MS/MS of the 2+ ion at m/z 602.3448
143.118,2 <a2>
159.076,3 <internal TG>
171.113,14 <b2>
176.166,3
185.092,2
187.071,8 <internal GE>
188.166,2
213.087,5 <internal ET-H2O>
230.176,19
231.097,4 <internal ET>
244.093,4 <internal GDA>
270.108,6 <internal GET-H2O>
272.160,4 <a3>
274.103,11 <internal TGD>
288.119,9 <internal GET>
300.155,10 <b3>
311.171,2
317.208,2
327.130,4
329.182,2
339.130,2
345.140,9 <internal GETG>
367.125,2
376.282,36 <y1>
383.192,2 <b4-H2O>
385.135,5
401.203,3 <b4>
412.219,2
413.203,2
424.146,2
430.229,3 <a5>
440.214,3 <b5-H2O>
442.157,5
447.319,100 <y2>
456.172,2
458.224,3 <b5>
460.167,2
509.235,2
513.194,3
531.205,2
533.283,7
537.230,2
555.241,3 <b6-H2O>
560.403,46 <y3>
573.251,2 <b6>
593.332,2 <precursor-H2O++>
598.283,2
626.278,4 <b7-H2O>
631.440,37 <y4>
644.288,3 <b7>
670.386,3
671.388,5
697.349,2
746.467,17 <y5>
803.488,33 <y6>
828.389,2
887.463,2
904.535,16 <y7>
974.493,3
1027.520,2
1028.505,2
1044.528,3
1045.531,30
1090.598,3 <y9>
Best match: LGETGDAIAK[TMT6plex], 99%
Formula: C49[13C]4H91N12[15N]O18 | Calculated monoisotopic mass: 1202.6710 Da | Mass error: +3.4 ppm | Share of listed intensity explained: 76% | Bond coverage: 9 of 9 | Source protein: Uncharacterized protein YqjD (yqjD, P64583) | Position in protein: 54-63 | Taxon: Escherichia coli | Order taken from the database: none

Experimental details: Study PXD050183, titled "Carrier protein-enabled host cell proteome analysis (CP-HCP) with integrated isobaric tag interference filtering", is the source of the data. The sample analysed here came from Escherichia coli. Enzyme: trypsin. Instrument: Orbitrap Fusion, HCD.